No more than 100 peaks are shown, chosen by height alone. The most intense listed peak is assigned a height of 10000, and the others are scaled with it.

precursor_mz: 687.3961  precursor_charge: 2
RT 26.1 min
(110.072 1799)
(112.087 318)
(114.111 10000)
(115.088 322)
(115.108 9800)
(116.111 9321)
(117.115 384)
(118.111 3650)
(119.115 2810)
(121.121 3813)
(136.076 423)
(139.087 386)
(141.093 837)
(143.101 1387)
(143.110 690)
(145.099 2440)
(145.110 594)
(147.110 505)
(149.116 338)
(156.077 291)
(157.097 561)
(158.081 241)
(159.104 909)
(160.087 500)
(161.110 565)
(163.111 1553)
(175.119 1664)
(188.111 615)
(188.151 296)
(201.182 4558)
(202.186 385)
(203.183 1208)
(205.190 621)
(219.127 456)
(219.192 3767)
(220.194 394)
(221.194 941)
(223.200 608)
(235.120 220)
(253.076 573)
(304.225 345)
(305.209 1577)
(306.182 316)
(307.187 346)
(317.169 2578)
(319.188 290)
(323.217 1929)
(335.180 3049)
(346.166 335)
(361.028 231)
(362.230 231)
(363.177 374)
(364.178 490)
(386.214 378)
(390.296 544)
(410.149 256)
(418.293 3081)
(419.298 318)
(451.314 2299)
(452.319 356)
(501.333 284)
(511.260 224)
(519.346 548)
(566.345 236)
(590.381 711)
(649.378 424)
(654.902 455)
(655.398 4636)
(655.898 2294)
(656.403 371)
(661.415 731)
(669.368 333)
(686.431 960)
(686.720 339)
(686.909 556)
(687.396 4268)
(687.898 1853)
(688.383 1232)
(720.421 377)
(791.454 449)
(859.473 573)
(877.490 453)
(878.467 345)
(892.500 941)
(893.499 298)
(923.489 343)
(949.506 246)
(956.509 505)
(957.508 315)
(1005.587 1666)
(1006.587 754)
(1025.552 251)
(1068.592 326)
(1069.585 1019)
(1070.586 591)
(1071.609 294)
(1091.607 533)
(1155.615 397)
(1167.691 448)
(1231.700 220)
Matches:
1. (itraq8)-LTAAM(ox)DK(itraq8) | 90%
PTMs: an iTRAQ 8-plex tag on the N-terminus, oxidation on M5 and an iTRAQ 8-plex tag on K7
Chemical formula: C45[13C]14H104N14[15N]2O18S
Monoisotopic mass: 1372.7846 Da
Precursor mass error: -5.0 ppm
Share of listed intensity explained: 54%
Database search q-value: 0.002
From protein: Transaldolase (C7M84_011274, A0A3R7M947)
Position in protein: 80-86
Labelled peaks: 451.314 y1+; 566.345 y2+; 956.509 y6+; 418.293 b1+; 519.346 b2+; 590.381 b3+; 661.415 b4+; 923.489 b6+; 649.378 y3-CH4SO+; 720.421 y4-CH4SO+; 791.454 y5-CH4SO+; 892.500 y6-CH4SO+; 501.333 b2-H2O+; 390.296 a1+; 655.398 precursor-CH4SO++; 687.396 precursor++; 114.111 reporter ion; 115.108 reporter ion; 116.111 reporter ion; 117.115 reporter ion; 118.111 reporter ion; 119.115 reporter ion; 121.121 reporter ion; 419.298 b1+ isotope; 452.319 y1+ isotope; 655.898 precursor-CH4SO++ isotope; 656.403 precursor-CH4SO++ 2nd isotope; 687.898 precursor++ isotope; 893.499 y6-CH4SO+ isotope; 957.508 y6+ isotope

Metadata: Material from Penaeus vannamei was analysed. Recorded for this sample: material: hepatopancreas; treatment: white spot syndrome virus infection; time: 12 h post infection. The peptides come from proteins digested with trypsin. Which instrument? Q Exactive HF.